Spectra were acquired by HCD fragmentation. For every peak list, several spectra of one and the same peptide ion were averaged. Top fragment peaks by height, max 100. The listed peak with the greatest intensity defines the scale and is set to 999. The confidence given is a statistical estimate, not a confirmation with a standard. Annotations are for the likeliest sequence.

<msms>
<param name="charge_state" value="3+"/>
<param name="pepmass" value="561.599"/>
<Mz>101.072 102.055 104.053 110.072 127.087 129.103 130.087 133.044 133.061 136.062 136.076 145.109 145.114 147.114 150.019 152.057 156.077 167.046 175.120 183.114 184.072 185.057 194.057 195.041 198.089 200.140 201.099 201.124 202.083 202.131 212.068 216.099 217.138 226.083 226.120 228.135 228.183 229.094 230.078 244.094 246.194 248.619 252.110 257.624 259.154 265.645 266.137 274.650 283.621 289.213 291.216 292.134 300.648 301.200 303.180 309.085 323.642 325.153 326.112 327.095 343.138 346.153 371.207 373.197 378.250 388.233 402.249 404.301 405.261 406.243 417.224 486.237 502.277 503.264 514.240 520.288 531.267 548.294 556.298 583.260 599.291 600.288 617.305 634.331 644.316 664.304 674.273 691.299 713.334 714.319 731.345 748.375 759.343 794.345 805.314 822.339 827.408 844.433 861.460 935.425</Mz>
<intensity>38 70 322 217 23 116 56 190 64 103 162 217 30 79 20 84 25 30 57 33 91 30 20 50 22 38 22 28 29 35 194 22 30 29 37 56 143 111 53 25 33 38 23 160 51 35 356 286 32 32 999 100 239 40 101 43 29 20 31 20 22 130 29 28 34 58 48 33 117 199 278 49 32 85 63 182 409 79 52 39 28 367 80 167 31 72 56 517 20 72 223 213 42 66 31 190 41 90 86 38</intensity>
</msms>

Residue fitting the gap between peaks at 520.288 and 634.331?
A gap of 114.043 fits asparagine (N), residue mass 114.043.

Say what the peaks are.
291.216 [y1]; 406.243 [y2]; 520.288 [y3]; 634.331 [y4]; 748.375 [y5]; 861.460 [y6]; 202.131 [b1]; 303.180 [b2]; 417.224 [b3]; 531.267 [b4]; 691.299 [b5]; 822.339 [b6]; 935.425 [b7]; 388.233 [y2-H2O]; 502.277 [y3-H2O]; 503.264 [y3-NH3]; 617.305 [y4-NH3]; 731.345 [y5-NH3]; 844.433 [y6-NH3]; 514.240 [b4-NH3]; 674.273 [b5-NH3]; 805.314 [b6-NH3]; 794.345 [a6]; 198.089 [int TN-H2O]; 200.140 [int LN-CO]; 201.099 [int NN-CO]; 202.083 [int ND-CO]; 216.099 [int TN]; 228.135 [int LN]; 229.094 [int NN]; 230.078 [int ND]; 343.138 [int NNN]; 104.053 [Imm-M]; 133.044 [Imm-C(cam)]; 145.109 [intact tag]

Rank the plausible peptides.
[+144.1021]-GTNNC[+57.0215]MLNNNDK[+144.1021], high

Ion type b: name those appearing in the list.
b1, b2, b3, b4, b5, b6 and b7.